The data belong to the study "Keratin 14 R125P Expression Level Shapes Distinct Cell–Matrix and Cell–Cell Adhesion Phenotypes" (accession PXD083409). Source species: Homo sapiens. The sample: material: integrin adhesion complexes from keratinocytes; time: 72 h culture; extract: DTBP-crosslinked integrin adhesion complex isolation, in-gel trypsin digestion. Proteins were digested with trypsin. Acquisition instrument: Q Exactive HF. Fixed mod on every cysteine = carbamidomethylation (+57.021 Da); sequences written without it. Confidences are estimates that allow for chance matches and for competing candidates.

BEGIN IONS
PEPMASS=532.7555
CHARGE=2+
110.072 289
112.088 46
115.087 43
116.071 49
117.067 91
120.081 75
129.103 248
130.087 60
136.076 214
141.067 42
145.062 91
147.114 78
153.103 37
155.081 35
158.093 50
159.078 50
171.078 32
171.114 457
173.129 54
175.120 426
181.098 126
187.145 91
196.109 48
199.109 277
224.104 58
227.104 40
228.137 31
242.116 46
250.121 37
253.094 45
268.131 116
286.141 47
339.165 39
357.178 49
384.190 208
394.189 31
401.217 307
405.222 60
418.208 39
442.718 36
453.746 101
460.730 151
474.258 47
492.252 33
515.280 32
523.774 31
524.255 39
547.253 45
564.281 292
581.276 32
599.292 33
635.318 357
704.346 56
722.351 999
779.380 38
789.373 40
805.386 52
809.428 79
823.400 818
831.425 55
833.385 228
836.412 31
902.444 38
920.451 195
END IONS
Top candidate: GSPTSAYPER (confidence 99%)
Modifications: none | Elemental formula: C45H69N13O17 | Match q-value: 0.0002 | Species: Homo sapiens | Measured neutral mass: 1063.496 Da | Residues whose order the peaks leave open: G1-S2, P8-E9
Matched peaks:
m/z 175.120: y1
m/z 401.217: y3
m/z 564.281: y4
m/z 635.318: y5
m/z 722.351: y6
m/z 823.400: y7
m/z 920.451: y8
m/z 460.730: y8++
m/z 145.062: b2
m/z 242.116: b3
m/z 158.093: y1-NH3
m/z 384.190: y3-NH3
m/z 547.253: y4-NH3
m/z 704.346: y6-H2O
m/z 805.386: y7-H2O
m/z 902.444: y8-H2O
m/z 224.104: b3-H2O
m/z 117.067: a2
m/z 141.067: internal-SA-H2O
m/z 159.078: internal-SA
m/z 171.114: internal-PT-CO
m/z 181.098: internal-PT-H2O
m/z 199.109: internal-PT
m/z 227.104: internal-PE
m/z 268.131: internal-SPT-H2O
m/z 286.141: internal-SPT
m/z 357.178: internal-PTSA
m/z 112.088: immonium R-NH3
m/z 136.076: immonium Y